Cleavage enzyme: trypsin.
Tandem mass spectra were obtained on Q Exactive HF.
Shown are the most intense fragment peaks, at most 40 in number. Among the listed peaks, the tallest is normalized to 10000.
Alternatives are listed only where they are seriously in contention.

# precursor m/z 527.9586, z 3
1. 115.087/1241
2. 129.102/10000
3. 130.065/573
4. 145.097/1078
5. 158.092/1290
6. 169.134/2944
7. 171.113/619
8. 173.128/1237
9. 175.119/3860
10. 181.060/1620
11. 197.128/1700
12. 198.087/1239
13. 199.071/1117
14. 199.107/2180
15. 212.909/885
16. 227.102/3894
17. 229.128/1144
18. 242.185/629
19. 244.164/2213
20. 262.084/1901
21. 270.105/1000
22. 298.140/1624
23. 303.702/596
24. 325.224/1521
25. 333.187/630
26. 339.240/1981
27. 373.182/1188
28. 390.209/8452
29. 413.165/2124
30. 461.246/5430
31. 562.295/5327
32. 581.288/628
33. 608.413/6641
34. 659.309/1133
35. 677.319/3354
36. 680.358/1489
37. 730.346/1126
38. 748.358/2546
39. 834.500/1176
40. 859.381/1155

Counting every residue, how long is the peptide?
Its length is 16 residues.

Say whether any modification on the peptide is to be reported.
No reportable modification.

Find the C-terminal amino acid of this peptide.
R, arginine.

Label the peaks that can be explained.
390.209 y4
608.413 b6
461.246 y5
562.295 y6
227.102 int PE
175.119 y1
677.319 y7
169.134 int PV-28
748.358 y8
199.107 int PE-28
413.165 int PEAD
339.240 int LKP
197.128 int PV
298.140 int PEA
325.224 int KPV
158.092 y1-17
373.182 y4-17
834.500 b8
859.381 y9-18
229.128 y2-17
659.309 y7-18
730.346 y8-18
333.187 y3
242.185 int LK
171.113 b2

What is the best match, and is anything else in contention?
LGLKPVPEADTAGSAR, probability 99%

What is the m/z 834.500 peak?
Ion: b8. m/z: 834.500. Corresponds to the first 8 residues (LGLKPVPE), charge 1+.

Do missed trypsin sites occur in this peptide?
Count: 0.

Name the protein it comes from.
prephenate dehydratase (SAMN04488557_0470, A0A1I7MVI7, Hyphomicrobium facile), residues 127 to 142.

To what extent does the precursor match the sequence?
The computed m/z is 527.9580; the error is therefore +1.1 ppm.